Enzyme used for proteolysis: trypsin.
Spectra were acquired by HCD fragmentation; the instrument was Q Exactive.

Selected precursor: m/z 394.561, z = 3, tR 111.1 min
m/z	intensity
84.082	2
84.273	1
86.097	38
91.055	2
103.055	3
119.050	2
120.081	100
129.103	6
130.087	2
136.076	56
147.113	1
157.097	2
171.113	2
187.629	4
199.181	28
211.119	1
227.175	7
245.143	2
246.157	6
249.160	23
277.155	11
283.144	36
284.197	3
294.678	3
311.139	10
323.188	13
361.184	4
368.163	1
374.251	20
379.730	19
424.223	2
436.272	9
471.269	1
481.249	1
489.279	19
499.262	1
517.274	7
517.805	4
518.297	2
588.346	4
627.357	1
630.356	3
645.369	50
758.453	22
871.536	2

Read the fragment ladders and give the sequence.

The precursor has m/z 394.561 and charge 3+, which gives a neutral mass of 1180.661 Da.

y series, read from the C-terminus, beginning at water plus a proton (19.018):
y1 147.113: +128.095 = K
y3 374.251: +227.138 = tentatively A + R, or L/I + N, or Q + V, order unknown
y4 489.279: +115.028 = D
y5 588.346: +99.067 = V
y6 645.369: +57.023 = G
y7 758.453: +113.084 = L/I
y8 871.536: +113.083 = L/I
The gap from the last y ion to the whole peptide (MH+) is 310.13, which corresponds to tentatively F + Y, order unknown

The b ions, taken from the N-terminus, build up from a proton (1.007):
b2 311.139: +310.132 = tentatively F + Y, order unknown
b3 424.223: +113.084 = L/I

The steps fix [310.132 Da]LLGVD[227.138 Da]K, where a mass stands for residues that they leave open. Read L as L or I.

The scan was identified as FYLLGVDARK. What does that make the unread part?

Gap 310.132 -> FY (310.132)
Gap 227.138 -> AR (227.138)
Total: 1180.660 Da calculated, 1180.661 Da from the precursor.

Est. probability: 0.99
Labelled peaks:
147.113	y1
374.251	y3
187.629	y3²⁺
489.279	y4
245.143	y4²⁺
588.346	y5
294.678	y5²⁺
645.369	y6
323.188	y6²⁺
758.453	y7
379.730	y7²⁺
871.536	y8
436.272	y8²⁺
517.805	y9²⁺
311.139	b2
424.223	b3
129.103	y1-H2O
130.087	y1-NH3
471.269	y4-H2O
627.357	y6-H2O
283.144	a2
157.097	internal-GV
171.113	internal-LG
199.181	internal-LL-CO
227.175	internal-LL
249.160	internal-YL-CO
277.155	internal-YL
284.197	internal-LLG
84.082	immonium K-NH3
86.097	immonium L/I
120.081	immonium F
136.076	immonium Y